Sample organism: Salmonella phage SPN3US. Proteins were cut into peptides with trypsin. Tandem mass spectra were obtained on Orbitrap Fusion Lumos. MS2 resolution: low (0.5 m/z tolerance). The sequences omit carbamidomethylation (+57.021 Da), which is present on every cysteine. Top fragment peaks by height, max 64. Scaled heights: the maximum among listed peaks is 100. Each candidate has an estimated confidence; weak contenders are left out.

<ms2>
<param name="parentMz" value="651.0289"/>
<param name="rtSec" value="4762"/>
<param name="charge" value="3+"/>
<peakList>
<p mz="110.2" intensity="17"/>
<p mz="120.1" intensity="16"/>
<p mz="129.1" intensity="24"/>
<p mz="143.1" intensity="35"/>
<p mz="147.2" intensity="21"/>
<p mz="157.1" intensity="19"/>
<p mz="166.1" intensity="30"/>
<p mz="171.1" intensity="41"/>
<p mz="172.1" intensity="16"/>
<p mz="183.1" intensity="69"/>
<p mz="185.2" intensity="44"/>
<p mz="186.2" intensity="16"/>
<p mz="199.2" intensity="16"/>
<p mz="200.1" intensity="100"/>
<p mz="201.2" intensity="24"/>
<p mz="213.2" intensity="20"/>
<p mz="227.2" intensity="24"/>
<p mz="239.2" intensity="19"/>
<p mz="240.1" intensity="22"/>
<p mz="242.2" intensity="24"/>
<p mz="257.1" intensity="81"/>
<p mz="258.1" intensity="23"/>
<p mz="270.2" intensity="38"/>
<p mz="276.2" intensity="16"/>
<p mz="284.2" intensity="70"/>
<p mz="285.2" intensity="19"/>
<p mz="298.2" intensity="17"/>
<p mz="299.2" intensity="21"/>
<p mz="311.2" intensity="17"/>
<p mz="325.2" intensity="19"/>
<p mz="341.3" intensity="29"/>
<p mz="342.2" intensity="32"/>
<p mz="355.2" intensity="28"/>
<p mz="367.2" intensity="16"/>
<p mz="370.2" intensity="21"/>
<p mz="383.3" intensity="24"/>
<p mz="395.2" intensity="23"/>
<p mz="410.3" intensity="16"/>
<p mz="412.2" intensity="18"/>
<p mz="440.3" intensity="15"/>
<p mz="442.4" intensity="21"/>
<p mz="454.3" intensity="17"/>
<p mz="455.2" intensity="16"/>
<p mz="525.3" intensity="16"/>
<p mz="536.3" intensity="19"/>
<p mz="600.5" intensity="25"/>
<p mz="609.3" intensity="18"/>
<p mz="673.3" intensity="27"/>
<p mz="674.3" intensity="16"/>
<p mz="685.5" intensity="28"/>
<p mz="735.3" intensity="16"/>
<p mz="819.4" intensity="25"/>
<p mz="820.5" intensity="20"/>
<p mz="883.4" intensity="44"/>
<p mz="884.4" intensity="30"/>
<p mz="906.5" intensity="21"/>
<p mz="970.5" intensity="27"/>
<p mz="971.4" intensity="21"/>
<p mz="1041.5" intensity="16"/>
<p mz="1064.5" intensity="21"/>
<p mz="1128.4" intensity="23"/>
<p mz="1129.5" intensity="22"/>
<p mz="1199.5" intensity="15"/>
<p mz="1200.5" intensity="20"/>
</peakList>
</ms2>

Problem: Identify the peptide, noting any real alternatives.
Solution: AQGLLVGLASASPLHM[Oxidation]LEK 0.99

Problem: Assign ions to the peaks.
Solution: 200.1 [b2], 257.1 [b3], 183.1 [b2-NH3], 883.4 [y7], 884.4 [y7 isotope], 685.5 [y13++], 970.5 [y8], 673.3 [y5], 600.5 [y11++], 129.1 [y1-H2O or b3++], 1128.4 [y10], 240.1 [b3-NH3], 147.2 [y1], 442.4 [y7++], 971.4 [y8 isotope], 370.2 [b4], 536.3 [y4], 239.2 [b3-H2O], 412.2 [b9++], 110.2 [imm. H], 1041.5 [y9], 276.2 [y2], 1199.5 [y11]

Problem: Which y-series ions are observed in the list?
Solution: y1, y2, y4, y5, y7, y8, y9, y10, y11 and y13.